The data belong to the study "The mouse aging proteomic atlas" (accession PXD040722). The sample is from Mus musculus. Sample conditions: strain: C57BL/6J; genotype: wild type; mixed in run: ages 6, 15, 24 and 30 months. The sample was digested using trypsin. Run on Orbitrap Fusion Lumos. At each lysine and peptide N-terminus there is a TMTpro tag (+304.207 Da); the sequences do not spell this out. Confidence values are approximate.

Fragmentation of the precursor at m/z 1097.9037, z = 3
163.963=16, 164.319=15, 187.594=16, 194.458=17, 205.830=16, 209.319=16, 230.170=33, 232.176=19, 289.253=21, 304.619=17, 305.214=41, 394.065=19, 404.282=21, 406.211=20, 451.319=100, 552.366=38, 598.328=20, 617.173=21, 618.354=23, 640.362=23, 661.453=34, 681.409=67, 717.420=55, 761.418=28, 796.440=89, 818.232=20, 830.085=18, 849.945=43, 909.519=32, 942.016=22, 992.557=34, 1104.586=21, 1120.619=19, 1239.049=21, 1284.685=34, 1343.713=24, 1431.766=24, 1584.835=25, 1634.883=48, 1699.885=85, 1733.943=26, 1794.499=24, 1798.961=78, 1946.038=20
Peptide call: VKDM(+15.99)EDLENVFYQM(+15.99)IDETK (90%)
PTMs: oxidation on M4 and oxidation on M14
Chemical formula: C126[13C]21H234N26[15N]6O47S2
Matched intensity: 42%
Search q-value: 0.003
Precursor neutral mass: 3290.689 Da
Order not fixed by the main ion series: K2-E8, V10-M14
Fragment annotation: 305.214 -> tag ion, 404.282 -> b1, 451.319 -> y1, 552.366 -> y2, 681.409 -> y3, 796.440 -> y4, 849.945 -> b9++, 909.519 -> y5, 992.557 -> y6-CH4SO, 1120.619 -> y7-CH4SO, 1584.835 -> b8, 1634.883 -> b9-CH4SO, 1733.943 -> b10-CH4SO